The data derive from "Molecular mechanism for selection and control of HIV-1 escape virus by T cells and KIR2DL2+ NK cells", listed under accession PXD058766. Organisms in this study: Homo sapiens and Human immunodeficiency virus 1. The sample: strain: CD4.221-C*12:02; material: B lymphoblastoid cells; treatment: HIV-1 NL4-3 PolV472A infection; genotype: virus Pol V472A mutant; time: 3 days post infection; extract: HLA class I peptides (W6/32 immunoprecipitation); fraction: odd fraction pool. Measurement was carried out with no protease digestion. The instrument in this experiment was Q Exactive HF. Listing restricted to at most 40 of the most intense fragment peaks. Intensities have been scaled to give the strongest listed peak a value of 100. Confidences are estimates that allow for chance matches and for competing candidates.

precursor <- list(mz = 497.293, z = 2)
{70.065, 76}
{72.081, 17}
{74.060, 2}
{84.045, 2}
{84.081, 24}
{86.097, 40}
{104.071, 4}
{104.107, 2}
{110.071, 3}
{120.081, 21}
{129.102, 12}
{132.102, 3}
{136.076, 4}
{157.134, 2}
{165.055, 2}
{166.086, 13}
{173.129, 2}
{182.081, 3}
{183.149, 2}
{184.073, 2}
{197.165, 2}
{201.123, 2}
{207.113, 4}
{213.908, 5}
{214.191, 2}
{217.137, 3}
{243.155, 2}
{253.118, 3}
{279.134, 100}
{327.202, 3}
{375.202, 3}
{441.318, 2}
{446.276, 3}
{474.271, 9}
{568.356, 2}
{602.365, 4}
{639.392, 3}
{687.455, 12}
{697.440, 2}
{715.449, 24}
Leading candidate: KIFVGGLPY
Probability: 90%
Elemental formula: C50H76N10O11 | Matched intensity: 78% | Cleavages seen: 3 of 8 | Order not shown by the fragments: K1-G6
Ion assignments: 70.065 -> imm(P), 72.081 -> imm(V), 84.081 -> imm(K-NH3), 86.097 -> imm(L/I), 120.081 -> imm(F), 136.076 -> imm(Y), 182.081 -> y1, 214.191 -> a2, 279.134 -> y2, 327.202 -> internal VGGL, 602.365 -> b6, 687.455 -> a7, 697.440 -> b7-H2O, 715.449 -> b7